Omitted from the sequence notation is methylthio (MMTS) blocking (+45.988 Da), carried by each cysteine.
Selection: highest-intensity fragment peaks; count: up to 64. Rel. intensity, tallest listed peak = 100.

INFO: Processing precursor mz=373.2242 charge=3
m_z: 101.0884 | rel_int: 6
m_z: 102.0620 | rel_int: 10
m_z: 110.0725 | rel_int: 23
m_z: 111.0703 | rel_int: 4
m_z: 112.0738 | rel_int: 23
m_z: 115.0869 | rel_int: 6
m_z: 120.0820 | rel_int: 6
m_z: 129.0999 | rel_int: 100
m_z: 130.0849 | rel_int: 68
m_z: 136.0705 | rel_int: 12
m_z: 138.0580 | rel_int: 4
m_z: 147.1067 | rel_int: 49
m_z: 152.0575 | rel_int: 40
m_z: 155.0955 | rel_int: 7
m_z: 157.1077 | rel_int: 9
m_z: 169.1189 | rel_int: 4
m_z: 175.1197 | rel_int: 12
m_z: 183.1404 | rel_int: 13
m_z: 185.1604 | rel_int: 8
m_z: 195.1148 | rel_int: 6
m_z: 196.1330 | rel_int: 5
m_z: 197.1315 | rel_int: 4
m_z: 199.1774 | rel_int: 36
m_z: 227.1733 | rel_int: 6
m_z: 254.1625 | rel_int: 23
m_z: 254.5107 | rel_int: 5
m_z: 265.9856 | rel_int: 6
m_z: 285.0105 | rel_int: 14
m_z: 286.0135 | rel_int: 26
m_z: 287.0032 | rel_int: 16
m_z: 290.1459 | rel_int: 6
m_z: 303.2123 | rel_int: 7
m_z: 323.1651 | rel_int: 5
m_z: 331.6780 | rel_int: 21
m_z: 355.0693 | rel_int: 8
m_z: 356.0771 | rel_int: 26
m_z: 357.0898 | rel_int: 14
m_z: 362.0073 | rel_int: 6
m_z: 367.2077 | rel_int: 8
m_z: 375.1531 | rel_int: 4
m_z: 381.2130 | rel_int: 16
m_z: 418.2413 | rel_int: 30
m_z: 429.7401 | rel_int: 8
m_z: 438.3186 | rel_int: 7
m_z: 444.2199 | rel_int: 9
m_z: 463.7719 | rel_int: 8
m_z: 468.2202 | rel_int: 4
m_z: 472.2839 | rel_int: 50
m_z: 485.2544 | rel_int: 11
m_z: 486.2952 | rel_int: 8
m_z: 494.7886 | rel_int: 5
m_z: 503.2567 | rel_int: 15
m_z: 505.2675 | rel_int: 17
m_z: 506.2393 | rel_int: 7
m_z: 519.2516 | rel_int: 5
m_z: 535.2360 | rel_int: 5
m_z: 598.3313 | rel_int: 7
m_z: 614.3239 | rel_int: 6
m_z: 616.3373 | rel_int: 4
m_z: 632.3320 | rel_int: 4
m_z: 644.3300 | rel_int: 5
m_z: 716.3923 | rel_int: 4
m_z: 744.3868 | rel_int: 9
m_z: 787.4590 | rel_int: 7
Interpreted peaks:
  110.0725 Imm-H
  130.0849 y(1)-17
  254.1625 b(2)
  323.1651 b(5)-17^2
  331.6780 b(5)^2
  381.2130 b(6)^2
  429.7401 b(7)^2
  472.2839 y(8)-18^2
  744.3868 b(6)-17
Top hit: RPHDRVPLK
Chance of being right: 0.98
Alternatives: -
PTMs: none; Elemental formula: C49H84N18O12; Calculated monoisotopic mass: 1116.6516 Da; Error: -0.7 ppm; Observed mass: 1116.651 Da

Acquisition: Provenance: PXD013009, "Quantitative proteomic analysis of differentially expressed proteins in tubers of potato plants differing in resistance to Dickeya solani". Sample: Solanum tuberosum. Sample conditions: material: tuber tissue. The digesting enzyme was trypsin. Acquisition instrument: Q Exactive.